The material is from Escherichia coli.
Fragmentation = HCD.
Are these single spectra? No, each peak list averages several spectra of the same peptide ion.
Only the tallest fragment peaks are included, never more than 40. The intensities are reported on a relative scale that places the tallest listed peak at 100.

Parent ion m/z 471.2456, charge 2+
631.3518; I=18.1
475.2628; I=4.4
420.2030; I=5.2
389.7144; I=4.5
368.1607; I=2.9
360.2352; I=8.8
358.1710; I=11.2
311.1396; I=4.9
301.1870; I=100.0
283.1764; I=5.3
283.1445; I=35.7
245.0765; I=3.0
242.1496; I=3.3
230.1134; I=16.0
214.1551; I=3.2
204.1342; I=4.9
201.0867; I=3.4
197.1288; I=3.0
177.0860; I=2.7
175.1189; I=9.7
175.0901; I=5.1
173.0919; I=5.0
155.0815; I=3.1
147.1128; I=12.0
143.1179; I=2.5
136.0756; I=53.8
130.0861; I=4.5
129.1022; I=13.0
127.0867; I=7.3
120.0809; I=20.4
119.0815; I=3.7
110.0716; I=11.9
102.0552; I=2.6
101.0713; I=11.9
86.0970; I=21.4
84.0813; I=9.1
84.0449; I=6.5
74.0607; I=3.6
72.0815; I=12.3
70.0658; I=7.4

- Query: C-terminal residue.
  Arginine, i.e. R.

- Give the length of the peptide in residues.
  Its length is 8 residues.

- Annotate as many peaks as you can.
  175.1189 y1 +R, 360.2352 y3 +GK, 475.2628 y4 +D, 631.3518 y6 +GV, 389.7144 y7²⁺ +F, 311.1396 b2 +YF, 368.1607 b3 +G, 283.1445 a2, 72.0815 immonium V, 84.0813 immonium K-NH3, 120.0809 immonium F, 136.0756 immonium Y

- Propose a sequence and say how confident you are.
  YFGVDGKR
Confidence: 0.99
Also possible: -

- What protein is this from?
  Uncharacterized protein YcgJ (ycgJ, P76001), residues 98 to 105.

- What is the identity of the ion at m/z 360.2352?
  m/z 360.2352 is y3: the last 3 residues (GKR), charge 1+.

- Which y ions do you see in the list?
  y1, y3, y4, y6 and y7.

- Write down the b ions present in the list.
  b2 and b3.